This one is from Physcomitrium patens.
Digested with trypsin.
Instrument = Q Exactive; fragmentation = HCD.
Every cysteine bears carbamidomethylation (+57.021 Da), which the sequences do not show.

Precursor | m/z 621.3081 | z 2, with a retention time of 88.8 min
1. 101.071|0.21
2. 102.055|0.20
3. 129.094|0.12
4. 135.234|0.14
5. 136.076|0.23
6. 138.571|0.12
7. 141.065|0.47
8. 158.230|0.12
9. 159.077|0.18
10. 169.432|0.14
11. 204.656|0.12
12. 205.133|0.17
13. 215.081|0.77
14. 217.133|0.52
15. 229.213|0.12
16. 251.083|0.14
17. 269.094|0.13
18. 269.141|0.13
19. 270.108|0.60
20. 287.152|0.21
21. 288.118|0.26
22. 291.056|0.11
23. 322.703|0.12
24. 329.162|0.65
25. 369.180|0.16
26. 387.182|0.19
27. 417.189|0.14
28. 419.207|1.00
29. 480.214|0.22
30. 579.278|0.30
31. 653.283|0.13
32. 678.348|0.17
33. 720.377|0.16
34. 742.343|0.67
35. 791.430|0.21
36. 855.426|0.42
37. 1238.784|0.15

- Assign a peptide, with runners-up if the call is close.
  GTEVLYVM[Oxidation]EGK
Probability correct: 99%

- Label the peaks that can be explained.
  480.214 y4; 579.278 y5; 742.343 y6; 855.426 y7; 159.077 b2; 288.118 b3; 387.182 b4; 678.348 y6-CH4SO; 791.430 y7-CH4SO; 419.207 y7-H2O++; 141.065 b2-H2O; 270.108 b3-H2O; 369.180 b4-H2O; 102.055 imm(E); 136.076 imm(Y)